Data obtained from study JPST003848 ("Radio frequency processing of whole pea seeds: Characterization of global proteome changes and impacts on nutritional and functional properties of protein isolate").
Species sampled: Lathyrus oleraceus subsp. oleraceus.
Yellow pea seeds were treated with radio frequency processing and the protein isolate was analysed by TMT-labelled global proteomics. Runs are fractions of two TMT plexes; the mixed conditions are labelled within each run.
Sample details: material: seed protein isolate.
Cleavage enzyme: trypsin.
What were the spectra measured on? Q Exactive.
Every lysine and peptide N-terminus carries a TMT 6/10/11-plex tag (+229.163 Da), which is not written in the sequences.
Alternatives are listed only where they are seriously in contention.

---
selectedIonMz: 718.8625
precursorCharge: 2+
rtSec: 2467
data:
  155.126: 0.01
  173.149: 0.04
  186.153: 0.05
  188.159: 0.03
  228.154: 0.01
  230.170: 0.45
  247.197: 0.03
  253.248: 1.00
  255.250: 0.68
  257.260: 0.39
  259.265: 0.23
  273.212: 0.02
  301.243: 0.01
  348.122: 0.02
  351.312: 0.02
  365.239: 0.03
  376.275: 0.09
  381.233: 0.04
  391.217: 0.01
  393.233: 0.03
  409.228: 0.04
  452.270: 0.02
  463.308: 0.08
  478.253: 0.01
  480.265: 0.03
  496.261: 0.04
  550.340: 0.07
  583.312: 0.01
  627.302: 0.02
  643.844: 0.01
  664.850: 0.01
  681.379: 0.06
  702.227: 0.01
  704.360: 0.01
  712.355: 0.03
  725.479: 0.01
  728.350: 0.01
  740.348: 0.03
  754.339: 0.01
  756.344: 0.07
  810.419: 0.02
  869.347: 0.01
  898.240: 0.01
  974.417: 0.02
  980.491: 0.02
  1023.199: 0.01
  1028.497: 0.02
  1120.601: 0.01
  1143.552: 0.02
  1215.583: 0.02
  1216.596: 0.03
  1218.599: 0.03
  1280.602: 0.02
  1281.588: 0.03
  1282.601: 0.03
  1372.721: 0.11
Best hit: YSM(+15.99)EMSSK, probability 0.90
Formula: C55[13C]8H103N11[15N]2O20S2
Mass error: +0.8 ppm
Bonds covered: 7 of 7
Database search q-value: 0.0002
Measured neutral mass: 1435.710 Da
Annotation: 230.17 = cleaved tag; 376.28 = y1; 463.31 = y2; 756.34 = b4; 550.34 = y3; 681.38 = y4; 480.27 = b2; 365.24 = a1; 393.23 = b1; 810.42 = y5; 980.49 = y7-CH4SO; 627.30 = b3; 452.27 = a2; 974.42 = b6; 728.35 = a4